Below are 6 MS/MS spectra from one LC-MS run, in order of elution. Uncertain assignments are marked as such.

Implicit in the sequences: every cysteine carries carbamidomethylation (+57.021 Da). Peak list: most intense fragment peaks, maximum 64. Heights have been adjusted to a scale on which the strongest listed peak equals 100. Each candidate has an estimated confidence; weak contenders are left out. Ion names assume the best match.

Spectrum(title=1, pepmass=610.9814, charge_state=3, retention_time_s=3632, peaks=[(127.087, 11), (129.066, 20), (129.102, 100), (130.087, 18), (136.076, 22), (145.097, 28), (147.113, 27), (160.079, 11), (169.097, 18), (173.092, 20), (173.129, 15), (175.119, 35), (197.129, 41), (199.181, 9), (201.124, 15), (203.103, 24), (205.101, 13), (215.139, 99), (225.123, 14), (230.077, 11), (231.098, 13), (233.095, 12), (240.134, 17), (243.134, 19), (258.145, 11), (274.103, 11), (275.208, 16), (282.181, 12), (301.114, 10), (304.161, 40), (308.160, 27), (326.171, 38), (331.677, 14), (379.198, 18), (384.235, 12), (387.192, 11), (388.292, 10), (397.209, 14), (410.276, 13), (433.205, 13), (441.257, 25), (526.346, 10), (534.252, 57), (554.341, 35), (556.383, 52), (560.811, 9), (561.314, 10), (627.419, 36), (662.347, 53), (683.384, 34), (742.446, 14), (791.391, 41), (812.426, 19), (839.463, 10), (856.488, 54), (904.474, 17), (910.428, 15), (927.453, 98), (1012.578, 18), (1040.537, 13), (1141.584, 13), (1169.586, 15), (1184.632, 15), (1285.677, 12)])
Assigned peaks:
y1 +K: 147.113
y2 +K: 275.208
y3 +L: 388.292
y5 +PA: 556.383
y6 +A: 627.419
y7 +D: 742.446
y8 +N: 856.488
y10 +GV: 1012.578
y12 +GD: 1184.632
y13 +T: 1285.677
b2 +EI: 243.134
y1-H2O: 129.102
y1-NH3: 130.087
y8-NH3: 839.463
b2-H2O: 225.123
b3-H2O: 326.171
b4-H2O: 397.209
a2: 215.139
int(GDG): 230.077
int(APA): 240.134
int(TGD): 274.103
int(PAL): 282.181
int(NDA): 301.114
int(PALK): 410.276
Best match: EITAMTGDGVNDAPALKK 99%
Molecular formula: C77H131N21O28S | Theoretical neutral mass: 1829.9193 Da | Precursor error: +1.7 ppm | Order not shown by the fragments: E1-I2, T3-M5, G7-D8, G9-V10, P14-A15

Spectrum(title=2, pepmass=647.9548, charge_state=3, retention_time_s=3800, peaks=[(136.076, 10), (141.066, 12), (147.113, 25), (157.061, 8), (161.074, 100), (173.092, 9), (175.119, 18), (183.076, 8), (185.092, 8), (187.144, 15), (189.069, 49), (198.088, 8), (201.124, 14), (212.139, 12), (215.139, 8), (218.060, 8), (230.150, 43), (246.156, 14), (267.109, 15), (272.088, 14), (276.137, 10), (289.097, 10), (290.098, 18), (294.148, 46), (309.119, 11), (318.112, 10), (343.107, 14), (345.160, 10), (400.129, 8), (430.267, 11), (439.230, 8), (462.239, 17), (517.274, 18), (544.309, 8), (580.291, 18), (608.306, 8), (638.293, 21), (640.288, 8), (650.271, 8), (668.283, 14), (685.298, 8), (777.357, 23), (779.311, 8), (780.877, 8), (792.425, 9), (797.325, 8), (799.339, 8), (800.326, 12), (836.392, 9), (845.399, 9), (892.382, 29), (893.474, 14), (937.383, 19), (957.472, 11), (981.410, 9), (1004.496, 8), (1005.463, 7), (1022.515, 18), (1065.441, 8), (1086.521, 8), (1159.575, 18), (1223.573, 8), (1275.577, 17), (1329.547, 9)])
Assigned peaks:
y1 +K: 147.113
y8: 957.472
y9 +E: 1086.521
y10 +H: 1223.573
y13²⁺ +CGI: 777.357
b2 +GM: 189.069
b3 +E: 318.112
a2: 161.074
int(ACG): 289.097
Y immonium: 136.076
Best match: GMEACGIHETTYNSIMK 85%
Molecular formula: C80H128N22O28S3 | Theoretical neutral mass: 1940.8431 Da | Precursor error: -0.2 ppm | Order not shown by the fragments: G1-M2, C5-I7, T10-M16

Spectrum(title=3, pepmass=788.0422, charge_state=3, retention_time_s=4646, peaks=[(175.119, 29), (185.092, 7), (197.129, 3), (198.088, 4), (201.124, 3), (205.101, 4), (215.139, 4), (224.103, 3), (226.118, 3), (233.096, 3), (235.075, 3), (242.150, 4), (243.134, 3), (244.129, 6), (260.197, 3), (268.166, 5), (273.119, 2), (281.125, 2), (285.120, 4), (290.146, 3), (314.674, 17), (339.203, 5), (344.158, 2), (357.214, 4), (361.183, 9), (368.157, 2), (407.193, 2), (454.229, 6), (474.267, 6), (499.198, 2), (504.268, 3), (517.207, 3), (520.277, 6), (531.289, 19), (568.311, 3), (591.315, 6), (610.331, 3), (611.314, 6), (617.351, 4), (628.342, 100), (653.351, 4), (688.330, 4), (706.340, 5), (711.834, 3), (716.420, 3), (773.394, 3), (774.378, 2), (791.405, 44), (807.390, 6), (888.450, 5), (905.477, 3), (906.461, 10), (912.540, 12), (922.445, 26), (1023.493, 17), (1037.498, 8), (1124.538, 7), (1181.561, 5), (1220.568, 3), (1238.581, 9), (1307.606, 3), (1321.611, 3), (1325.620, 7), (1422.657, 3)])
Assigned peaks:
y1 +R: 175.119
y2 +D: 290.146
y3 +A: 361.183
y4 +I: 474.267
y5 +G: 531.289
y6 +P: 628.342
y6²⁺: 314.674
y7 +Y: 791.405
y8 +M: 922.445
y9 +T: 1023.493
y13: 1325.620
b2 +KD: 244.129
b3 +L: 357.214
b4 +Y: 520.277
b5 +A: 591.315
b6 +N[+0.9840]: 706.340
b7 +T: 807.390
b8 +V: 906.461
b9 +M: 1037.498
b10 +S: 1124.538
b11 +G: 1181.561
b12 +G: 1238.581
y2-NH3: 273.119
y3-NH3: 344.158
y6-H2O: 610.331
y6-NH3: 611.314
y7-H2O: 773.394
y7-NH3: 774.378
y13-H2O: 1307.606
b2-H2O: 226.118
b3-H2O: 339.203
b6-H2O: 688.330
b8-H2O: 888.450
b12-H2O: 1220.568
b13-H2O: 1321.611
b14-H2O: 1422.657
b14-H2O²⁺: 711.834
int(TV): 201.124
int(TM-CO): 205.101
int(TM): 233.096
int(GIA): 242.150
int(PGI): 268.166
int(PGIAD): 454.229
Best match: KDLYAN[+0.9840]TVMSGGTTMYPGIADR 99%
Molecular formula: C101H160N26O35S2 | Theoretical neutral mass: 2361.0981 Da | Precursor error: +2.8 ppm | Order not shown by the fragments: K1-D2

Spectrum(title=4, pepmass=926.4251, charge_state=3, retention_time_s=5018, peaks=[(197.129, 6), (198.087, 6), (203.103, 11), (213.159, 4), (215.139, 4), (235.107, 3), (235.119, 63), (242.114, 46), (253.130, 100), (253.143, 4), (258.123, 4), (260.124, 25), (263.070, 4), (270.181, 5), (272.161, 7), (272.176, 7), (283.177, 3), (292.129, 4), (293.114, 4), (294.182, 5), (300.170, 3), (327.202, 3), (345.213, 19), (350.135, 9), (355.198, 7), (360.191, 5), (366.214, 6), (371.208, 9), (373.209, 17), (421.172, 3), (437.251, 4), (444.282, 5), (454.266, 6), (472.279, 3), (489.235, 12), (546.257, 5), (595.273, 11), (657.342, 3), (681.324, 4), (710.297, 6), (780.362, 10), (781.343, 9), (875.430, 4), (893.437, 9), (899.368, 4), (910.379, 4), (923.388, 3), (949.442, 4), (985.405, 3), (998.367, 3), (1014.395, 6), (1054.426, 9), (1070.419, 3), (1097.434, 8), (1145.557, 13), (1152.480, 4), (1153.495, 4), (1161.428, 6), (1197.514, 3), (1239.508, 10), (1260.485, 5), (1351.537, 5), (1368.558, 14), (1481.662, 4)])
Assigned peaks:
y2 +PH: 253.130
y3 +L: 366.214
y4 +A: 437.251
y6 +GY: 657.342
y8 +YE: 949.442
y10 +PV: 1145.557
y21²⁺: 1153.495
b2 +TT: 203.103
b3 +G: 260.124
b4 +L: 373.209
b5 +V: 472.279
y2-H2O: 235.119
b3-H2O: 242.114
b4-H2O: 355.198
b5-H2O: 454.266
b23-H2O²⁺: 1197.514
a4: 345.213
a5: 444.282
int(VP): 197.129
int(LV): 213.159
int(YA): 235.107
int(GLV): 270.181
int(TGL): 272.161
int(GYA): 292.129
int(YE): 293.114
int(YEG): 350.135
int(PVY): 360.191
int(EGYA): 421.172
int(PVYE): 489.235
int(PVYEG): 546.257
Best match: TTGLVCDSGDGVSHM[+15.9949]VPVYEGYALPH 90%
Molecular formula: C120H181N31O41S2 | Theoretical neutral mass: 2776.2473 Da | Precursor error: +2.2 ppm | Order not shown by the fragments: C6-V16, P17-V18, Y19-E20, G21-Y22, P25-H26

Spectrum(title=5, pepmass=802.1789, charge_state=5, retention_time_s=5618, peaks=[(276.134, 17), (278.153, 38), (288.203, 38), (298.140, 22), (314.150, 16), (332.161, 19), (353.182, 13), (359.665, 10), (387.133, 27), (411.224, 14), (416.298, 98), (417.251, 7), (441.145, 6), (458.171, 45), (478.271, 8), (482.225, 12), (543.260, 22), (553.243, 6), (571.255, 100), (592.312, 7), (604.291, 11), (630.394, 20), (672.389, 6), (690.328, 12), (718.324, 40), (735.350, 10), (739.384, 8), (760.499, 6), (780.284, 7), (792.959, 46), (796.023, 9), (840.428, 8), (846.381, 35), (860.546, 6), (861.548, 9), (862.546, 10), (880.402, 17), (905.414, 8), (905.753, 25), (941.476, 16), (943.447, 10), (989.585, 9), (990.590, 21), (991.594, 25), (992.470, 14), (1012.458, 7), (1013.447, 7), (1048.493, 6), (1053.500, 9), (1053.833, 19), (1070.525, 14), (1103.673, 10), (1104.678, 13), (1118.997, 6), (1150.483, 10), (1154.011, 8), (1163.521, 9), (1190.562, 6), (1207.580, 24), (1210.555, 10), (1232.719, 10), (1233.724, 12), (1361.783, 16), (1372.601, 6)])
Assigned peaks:
y2 +IR: 288.203
y23³⁺: 905.414
b3 +CPE: 387.133
b4 +A: 458.171
b5 +L: 571.255
b6 +F: 718.324
b7 +Q: 846.381
b5-H2O: 553.243
b9-H2O: 1012.458
b9-NH3: 1013.447
a5: 543.260
a6: 690.328
int(PEA): 298.140
int(PSF-H2O): 314.150
int(PSF): 332.161
int(PEAL): 411.224
y23³⁺ M+1: 905.753
Best match: CPEALFQPSFLGMESCGIHETVYNSIMKCDVDIR via the M+3 peak 55%

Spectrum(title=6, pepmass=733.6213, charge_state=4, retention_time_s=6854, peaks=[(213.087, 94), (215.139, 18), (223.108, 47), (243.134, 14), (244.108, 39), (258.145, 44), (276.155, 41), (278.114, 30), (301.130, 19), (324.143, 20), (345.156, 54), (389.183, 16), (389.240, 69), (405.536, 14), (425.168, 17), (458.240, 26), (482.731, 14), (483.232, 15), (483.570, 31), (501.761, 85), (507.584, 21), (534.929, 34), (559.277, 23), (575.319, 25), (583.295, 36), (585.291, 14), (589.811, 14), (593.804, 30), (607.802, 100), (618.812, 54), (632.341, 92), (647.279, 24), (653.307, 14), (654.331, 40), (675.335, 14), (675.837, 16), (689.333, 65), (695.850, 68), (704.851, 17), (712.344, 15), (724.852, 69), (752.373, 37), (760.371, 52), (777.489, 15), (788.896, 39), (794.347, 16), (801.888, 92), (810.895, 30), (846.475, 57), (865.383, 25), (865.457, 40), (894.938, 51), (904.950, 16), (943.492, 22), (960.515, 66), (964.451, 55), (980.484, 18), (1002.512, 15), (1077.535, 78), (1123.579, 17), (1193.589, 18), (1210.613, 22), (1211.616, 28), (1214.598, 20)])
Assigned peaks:
y2 +EK: 276.155
y3 +L: 389.240
y4 +W: 575.319
y5 +G: 632.341
y7 +LT: 846.475
y8 +N: 960.515
y9 +Y: 1123.579
y10 +S: 1210.613
y2-H2O: 258.145
y8-NH3: 943.492
y10-NH3: 1193.589
int(TGW): 345.156
int(LTGW): 458.240
y10 M+1: 1211.616
Best match: GQPENHFAIVHYAGTVSYNLTGWLEK 90%
Molecular formula: C135H195N35O39 | Theoretical neutral mass: 2930.4351 Da | Precursor error: +7.1 ppm | Order not shown by the fragments: G1-V16, L20-T21, E25-K26

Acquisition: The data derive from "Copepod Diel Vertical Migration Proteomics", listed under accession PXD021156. The study examines how daily physiological rhythms and diel vertical migration affect the metabolism of the subtropical copepod Pleuromamma xiphias. Individual copepods were collected in plankton tows at different times of day, representing different phases of migration, and were analysed by label-free proteomics with repeat injections. Sample details: organism: Pleuromamma xiphias; material: whole body (single copepod); setting: open ocean, subtropical Atlantic, plankton tow. Digested with trypsin. Measured on Q Exactive (HCD).